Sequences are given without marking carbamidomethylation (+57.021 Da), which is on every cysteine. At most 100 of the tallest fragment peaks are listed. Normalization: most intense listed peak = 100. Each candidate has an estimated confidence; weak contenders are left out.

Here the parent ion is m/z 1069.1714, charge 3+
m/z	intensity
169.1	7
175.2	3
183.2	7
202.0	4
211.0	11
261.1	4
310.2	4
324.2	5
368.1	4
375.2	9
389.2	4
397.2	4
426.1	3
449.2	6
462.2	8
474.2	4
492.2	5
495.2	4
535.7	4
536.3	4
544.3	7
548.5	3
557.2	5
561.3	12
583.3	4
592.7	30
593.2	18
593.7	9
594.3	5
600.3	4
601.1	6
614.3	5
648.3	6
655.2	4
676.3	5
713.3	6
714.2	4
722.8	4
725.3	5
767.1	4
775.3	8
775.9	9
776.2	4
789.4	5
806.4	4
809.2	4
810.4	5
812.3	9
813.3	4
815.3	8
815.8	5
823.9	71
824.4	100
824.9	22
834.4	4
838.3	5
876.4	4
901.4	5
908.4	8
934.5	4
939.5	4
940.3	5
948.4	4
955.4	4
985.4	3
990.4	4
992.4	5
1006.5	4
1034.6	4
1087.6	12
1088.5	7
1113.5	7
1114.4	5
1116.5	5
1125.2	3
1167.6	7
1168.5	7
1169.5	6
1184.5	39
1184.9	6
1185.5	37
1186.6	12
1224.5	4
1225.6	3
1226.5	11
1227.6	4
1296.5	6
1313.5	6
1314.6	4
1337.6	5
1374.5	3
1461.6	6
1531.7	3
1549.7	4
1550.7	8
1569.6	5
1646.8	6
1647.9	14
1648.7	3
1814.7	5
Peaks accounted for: y1 = 175.2; y3 = 375.2; y5 = 561.3; y6 = 676.3; y7 = 789.4; y8 = 876.4; y10 = 1087.6; y11^2 = 592.7; y14 = 1531.7; b4 = 474.2; b6 = 725.3; b7 = 838.3; b8 = 985.4; b9 = 1113.5; b10 = 1226.5; y11-NH3 = 1167.6; a7 = 810.4; y11 or y21^2 = 1184.5; y10 isotope = 1088.5; b9 isotope = 1114.4; b10 isotope = 1227.6
Suggested sequence: DMVQNHLM[Oxidation]QLFSLTAM[Oxidation]EPPNSLDADSIR
Probability: 98%
Molecular formula: C135H217N37O47S3
Mass error: +1.1 ppm
Explained intensity: 23%
Bond coverage: 15 of 27
Measured neutral mass: 3204.492 Da
Order not shown by the fragments: D1-Q4, N5-H6, F11-T14, A15-E17, P19-N20, A24-D25, S26-I27

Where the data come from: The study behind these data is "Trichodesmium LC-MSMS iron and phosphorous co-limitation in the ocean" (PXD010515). The sample is from Trichodesmium erythraeum IMS101. Recorded for this sample: strain: IMS101. Protease used: trypsin. Acquisition instrument: Orbitrap Fusion. Fragment m/z values are accurate only to about 0.5.